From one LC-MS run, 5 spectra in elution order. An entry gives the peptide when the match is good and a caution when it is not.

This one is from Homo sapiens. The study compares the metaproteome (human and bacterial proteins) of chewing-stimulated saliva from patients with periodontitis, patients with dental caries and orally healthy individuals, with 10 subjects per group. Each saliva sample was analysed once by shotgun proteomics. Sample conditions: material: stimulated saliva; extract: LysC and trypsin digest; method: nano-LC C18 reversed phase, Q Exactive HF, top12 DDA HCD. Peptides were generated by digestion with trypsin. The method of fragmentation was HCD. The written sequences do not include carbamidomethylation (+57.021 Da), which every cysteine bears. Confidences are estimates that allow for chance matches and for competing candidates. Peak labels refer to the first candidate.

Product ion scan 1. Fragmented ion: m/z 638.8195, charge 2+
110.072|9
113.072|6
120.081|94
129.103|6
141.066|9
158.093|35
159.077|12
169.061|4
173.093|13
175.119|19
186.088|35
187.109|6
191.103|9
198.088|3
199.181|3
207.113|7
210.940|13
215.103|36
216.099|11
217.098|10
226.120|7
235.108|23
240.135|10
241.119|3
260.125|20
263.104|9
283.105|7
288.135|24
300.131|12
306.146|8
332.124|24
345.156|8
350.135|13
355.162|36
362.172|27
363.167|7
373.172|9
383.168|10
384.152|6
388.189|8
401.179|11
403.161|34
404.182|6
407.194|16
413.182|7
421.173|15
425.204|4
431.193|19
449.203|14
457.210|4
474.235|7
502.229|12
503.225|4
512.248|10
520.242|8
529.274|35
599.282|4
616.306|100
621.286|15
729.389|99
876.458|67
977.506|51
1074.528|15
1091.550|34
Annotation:
120.081  imm. F
158.093  a2
169.061  b2-NH3
175.119  y1
186.088  b2
198.088  int NT-H2O
216.099  int NT
226.120  int PQ
283.105  b3-NH3
300.131  b3
345.156  int NTF-H2O
355.162  int PQQ(+0.98)
363.167  int NTF
383.168  b4-H2O
384.152  b4-NH3
401.179  b4
512.248  y4-NH3
529.274  y4
599.282  y5-NH3
616.306  y5
729.389  y6
876.458  y7
977.506  y8
1074.528  y9-NH3
1091.550  y9
Assignment: NANTFISPQQ(+0.98)R [70%] or NANTFISPQ(+0.98)QR [30%]

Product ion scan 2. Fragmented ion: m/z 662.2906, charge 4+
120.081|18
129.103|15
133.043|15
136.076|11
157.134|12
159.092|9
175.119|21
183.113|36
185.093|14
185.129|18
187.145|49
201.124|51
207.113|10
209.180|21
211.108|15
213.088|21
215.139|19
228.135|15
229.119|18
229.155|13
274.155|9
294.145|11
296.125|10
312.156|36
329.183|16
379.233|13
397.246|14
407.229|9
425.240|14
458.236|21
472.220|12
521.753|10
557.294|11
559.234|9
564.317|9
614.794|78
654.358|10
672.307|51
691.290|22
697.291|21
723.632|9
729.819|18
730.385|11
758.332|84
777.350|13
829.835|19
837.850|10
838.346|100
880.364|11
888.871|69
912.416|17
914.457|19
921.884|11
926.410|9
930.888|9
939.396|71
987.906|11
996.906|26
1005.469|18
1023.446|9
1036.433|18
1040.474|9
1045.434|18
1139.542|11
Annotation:
133.043  imm. C(cam)
159.092  imm. W
175.119  y1
185.093  int PD-CO
187.145  int TI-CO
201.124  a2
211.108  b2-H2O
213.088  int PD
215.139  int TI
228.135  int IN
229.119  b2
312.156  b3-H2O
329.183  int TIN
425.240  b4-H2O
472.220  y6++
521.753  y7++
557.294  b5
559.234  y12+++
614.794  y8++
672.307  y9++
697.291  y16+++
729.819  y10++
758.332  y11++
829.835  y12-NH3++
838.346  y12++
880.364  y13-NH3++
888.871  y13++
926.410  y6-NH3
930.888  y14-NH3++
939.396  y14++
987.906  y15-H2O++
996.906  y15++
1036.433  y16-H2O++
1045.434  y16++
Assignment: EVTINPDTTCGN(+0.98)DWVCEHRWR [99%]
Bond coverage: 13 of 20

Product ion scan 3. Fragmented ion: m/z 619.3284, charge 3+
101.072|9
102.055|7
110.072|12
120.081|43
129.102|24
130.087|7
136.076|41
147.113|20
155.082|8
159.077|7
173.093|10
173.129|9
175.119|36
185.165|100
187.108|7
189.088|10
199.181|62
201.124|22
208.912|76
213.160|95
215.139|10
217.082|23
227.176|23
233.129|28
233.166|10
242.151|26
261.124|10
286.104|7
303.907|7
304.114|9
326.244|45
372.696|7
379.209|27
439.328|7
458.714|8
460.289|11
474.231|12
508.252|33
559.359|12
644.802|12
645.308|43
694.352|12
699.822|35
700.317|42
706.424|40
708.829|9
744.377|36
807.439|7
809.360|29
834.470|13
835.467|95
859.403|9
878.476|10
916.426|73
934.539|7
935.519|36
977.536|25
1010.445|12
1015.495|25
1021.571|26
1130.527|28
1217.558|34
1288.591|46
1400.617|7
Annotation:
101.072  imm. Q
102.055  imm. E
110.072  imm. H
120.081  imm. F
159.077  int AS
175.119  y1
185.165  a2
199.181  int IL-CO
213.160  b2
227.176  int IL
242.151  int IQ
326.244  b3
372.696  y6++
379.209  y3
439.328  b4
458.714  y8++
508.252  y4
644.802  y12++
645.308  y5
699.822  y13-H2O++
700.317  y13-NH3++
708.829  y13++
744.377  y6
859.403  y7
916.426  y8
1015.495  y9
1130.527  y10
1217.558  y11
1288.591  y12
Assignment: VILIQASDVGDVHEGFR with an M+1 precursor [90%]
Bond coverage: 14 of 16

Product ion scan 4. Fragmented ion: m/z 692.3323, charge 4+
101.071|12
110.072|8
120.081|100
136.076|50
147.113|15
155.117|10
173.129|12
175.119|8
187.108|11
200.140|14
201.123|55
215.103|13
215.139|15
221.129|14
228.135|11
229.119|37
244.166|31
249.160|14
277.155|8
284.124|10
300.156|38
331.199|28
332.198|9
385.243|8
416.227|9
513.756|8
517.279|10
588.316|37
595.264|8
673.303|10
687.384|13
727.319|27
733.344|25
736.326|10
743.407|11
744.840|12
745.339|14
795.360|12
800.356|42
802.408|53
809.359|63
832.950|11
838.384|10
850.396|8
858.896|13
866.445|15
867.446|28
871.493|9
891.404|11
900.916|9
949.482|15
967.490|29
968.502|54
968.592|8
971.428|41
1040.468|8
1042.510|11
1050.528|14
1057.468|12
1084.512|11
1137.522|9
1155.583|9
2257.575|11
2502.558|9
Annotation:
101.071  imm. Q
110.072  imm. H
120.081  imm. F
147.113  y1
173.129  int VT-CO
187.108  int DV-CO
200.140  int QV-CO
201.123  int VT
215.103  int DV
228.135  int QV
244.166  y2
300.156  int IEG
331.199  y3
517.279  y4
588.316  y5
673.303  b11++
687.384  y6
736.326  b13-H2O++
745.339  b13++
800.356  b14-H2O++
802.408  y7
809.359  b14++
858.896  b15++
900.916  b16-NH3++
949.482  y8
1040.468  b18++
1050.528  y9
Assignment: ETTDSFHREIEGSQVTFDVAWSPK [99%]
Bond coverage: 12 of 23

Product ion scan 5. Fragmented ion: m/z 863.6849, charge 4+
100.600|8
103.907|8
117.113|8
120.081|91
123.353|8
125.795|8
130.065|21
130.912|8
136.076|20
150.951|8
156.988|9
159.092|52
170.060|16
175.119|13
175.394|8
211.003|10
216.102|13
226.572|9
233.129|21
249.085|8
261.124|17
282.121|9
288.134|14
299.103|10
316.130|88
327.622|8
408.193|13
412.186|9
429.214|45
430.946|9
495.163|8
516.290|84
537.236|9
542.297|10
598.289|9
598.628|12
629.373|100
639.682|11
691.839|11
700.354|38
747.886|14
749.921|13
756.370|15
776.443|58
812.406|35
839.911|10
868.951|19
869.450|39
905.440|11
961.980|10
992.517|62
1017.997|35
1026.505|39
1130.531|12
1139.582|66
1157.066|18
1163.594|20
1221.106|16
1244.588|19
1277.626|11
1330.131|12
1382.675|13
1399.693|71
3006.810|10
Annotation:
120.081  imm. F
136.076  imm. Y
159.092  imm. W
175.119  y1
233.129  int PY-CO
261.124  int PY
288.134  a2
316.130  b2
408.193  int PYF
429.214  b3
516.290  y4
537.236  int EPYF
542.297  b4
629.373  y5
691.839  y11-NH3++
700.354  y11++
776.443  y6
812.406  y13-H2O++
839.911  b14-NH3++
905.440  b15++
992.517  y8
1017.997  b17-NH3++
1026.505  b17++
1139.582  y9
1221.106  b20-H2O++
1277.626  y21++
1382.675  y11-NH3
1399.693  y11
Assignment: WELLQQVDTSTRTHNLEPYFESFINNLR with an M+1 precursor [90%]
Bond coverage: 12 of 27